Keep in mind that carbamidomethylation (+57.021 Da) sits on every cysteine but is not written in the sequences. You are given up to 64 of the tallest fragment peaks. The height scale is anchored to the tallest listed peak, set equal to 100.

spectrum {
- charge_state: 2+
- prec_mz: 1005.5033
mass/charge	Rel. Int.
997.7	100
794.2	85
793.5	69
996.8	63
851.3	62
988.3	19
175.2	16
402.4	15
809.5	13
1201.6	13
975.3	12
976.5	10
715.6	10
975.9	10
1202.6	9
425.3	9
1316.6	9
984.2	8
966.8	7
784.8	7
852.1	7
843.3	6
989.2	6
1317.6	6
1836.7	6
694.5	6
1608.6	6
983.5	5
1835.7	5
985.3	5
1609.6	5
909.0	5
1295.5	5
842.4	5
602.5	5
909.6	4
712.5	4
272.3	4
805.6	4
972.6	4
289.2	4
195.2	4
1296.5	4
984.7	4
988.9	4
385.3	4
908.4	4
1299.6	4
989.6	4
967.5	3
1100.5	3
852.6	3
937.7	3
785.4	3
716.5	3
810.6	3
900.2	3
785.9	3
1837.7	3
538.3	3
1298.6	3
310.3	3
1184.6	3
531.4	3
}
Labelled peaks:
ion	m/z
y1	175.2
b2	195.2
y2-NH3	272.3
y2	289.2
b3	310.3
y3-NH3	385.3
y3	402.4
b4	425.3
y4	531.4
b5	538.3
y5	602.5
b6	694.5
y6	715.6
y6 isotope	716.5
y13^2	793.5
b7	809.5
b7 isotope	810.6
y14^2	851.3
y8	972.6
prec-H2O^2	996.8
y10	1201.6
y10 isotope	1202.6
b11	1295.5
b11 isotope	1296.5
y11	1316.6
y11 isotope	1317.6
Putative IDs: {"HGDDLRN[+0.9840]TKQEIAEINR": 0.98}
Molecular formula: C82H136N28O31
Theoretical neutral mass: 2008.9926 Da
Precursor error: -0.3 ppm
Matched intensity: 48%
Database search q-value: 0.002
Precursor neutral mass: 2008.992 Da

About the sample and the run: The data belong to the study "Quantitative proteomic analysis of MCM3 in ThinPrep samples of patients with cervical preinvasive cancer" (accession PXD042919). The biological source of the sample is Homo sapiens. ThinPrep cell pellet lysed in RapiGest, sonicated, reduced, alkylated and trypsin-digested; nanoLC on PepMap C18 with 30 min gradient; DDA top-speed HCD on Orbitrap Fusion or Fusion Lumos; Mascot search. Recorded for this sample: material: cervical cytology cells (ThinPrep liquid-based sample); method: Orbitrap Fusion Lumos, DDA. Digest: trypsin. Fragment m/z values are accurate only to about 0.5.